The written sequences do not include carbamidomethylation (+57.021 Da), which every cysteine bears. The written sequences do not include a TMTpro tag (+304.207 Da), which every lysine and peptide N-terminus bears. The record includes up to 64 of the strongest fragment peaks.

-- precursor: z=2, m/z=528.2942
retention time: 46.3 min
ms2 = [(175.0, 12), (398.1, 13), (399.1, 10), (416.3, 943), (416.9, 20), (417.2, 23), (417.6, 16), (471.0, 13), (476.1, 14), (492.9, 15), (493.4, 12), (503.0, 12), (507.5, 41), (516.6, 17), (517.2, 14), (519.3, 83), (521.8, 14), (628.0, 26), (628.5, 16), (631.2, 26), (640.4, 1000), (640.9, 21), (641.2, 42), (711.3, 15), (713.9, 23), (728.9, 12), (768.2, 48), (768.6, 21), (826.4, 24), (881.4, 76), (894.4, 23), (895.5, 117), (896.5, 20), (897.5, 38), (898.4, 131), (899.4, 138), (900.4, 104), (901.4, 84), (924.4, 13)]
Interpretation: GYDAGLR, 95%
Error: +0.6 ppm | Backbone bonds with an ion: 3 of 6 | From protein: Anhydro-N-acetylmuramic acid kinase (anmK, A0A291QKE1) | Protein's organism: Streptomyces formicae | Neutral mass: 1054.574 Da | Residues the ladder does not order: G1-D3, G5-L6
Labelled peaks: 416.3: y(4), 640.4: b(3), 711.3: b(4), 881.4: b(6), 519.3: parent-H2O++

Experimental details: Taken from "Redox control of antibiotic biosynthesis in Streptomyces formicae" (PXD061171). The material is from Streptomyces formicae. Sample details: material: whole-cell biomass; medium: SFM agar; time: 5 days growth. Peptides were produced with trypsin as the protease. Fragment spectra were generated by CID and measured on Orbitrap Eclipse. Fragment m/z values are accurate only to about 0.5.